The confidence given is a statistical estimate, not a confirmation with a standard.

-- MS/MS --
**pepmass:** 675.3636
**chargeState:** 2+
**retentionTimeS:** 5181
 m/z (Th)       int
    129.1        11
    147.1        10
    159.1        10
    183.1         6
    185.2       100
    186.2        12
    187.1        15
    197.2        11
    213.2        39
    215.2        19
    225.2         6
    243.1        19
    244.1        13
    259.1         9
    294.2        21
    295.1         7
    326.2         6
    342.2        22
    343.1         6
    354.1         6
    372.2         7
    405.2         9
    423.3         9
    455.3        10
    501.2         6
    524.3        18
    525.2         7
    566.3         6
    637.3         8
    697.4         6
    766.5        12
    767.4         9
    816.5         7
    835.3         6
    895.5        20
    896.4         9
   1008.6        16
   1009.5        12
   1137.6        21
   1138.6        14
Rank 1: VIEIEELTEFK (0.99)
PTMs: none | Chemical formula: C62H100N12O21 | Precursor error: +0.0 ppm | Cleavages seen: 9 of 10 | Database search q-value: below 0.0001 | Source protein: Phenylalanine--tRNA ligase beta subunit (pheT, I7G3K9) | Protein positions: 55-65
Labelled peaks: 185.2 -> a2 | 213.2 -> b2 | 342.2 -> b3 | 294.2 -> y2 | 1137.6 -> y9 | 895.5 -> y7 | 524.3 -> y4 | 1008.6 -> y8 | 1138.6 -> y9 M+1 | 766.5 -> y6 | 1009.5 -> y8 M+1 | 129.1 -> y1-H2O | 455.3 -> b4 | 147.1 -> y1 | 423.3 -> y3 | 896.4 -> y7 M+1 | 405.2 -> y3-H2O | 637.3 -> y5 | 525.2 -> y4 M+1 | 566.3 -> b5-H2O

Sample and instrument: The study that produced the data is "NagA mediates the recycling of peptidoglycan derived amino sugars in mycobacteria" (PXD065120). Organism(s): Mycolicibacterium smegmatis. Sample conditions: material: whole cells; medium: Middlebrook 7H9; time: mid-exponential phase (OD600 0.8); genotype: wild type. The digestion used trypsin. The instrument used was Orbitrap Fusion. Fragments were measured at unit resolution, so match them within 0.5 m/z.